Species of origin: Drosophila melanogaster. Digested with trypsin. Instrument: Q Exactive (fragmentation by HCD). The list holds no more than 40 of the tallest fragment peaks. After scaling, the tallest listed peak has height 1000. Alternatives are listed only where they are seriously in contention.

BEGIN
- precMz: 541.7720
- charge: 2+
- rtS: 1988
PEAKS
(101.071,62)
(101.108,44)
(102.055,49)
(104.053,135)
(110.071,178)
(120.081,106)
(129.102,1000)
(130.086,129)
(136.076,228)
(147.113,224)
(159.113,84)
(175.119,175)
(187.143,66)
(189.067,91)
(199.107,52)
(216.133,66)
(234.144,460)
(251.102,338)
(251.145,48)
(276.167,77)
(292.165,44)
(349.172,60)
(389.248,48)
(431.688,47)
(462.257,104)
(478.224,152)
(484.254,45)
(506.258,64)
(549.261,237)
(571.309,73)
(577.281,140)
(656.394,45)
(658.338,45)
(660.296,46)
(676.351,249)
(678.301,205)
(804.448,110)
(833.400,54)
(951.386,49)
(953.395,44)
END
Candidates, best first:
- DYKVDLDSK (confidence 99%)
Elemental formula: C47H75N11O18
Calculated monoisotopic mass: 1081.5292 Da
Precursor mass error: +0.3 ppm
Intensity explained: 61%
Bond coverage: 8 of 8
Species: Drosophila melanogaster
Order taken from the database: none
Labelled peaks:
101.108 → K immonium
129.102 → y1-H2O+
130.086 → y1-NH3+
136.076 → Y immonium
147.113 → y1+
216.133 → y2-H2O+
234.144 → y2+
251.102 → a2+
292.165 → internal YK
349.172 → y3+
462.257 → y4+
484.254 → y8++
506.258 → b4+
577.281 → y5+
658.338 → y6-H2O+
676.351 → y6+
804.448 → y7+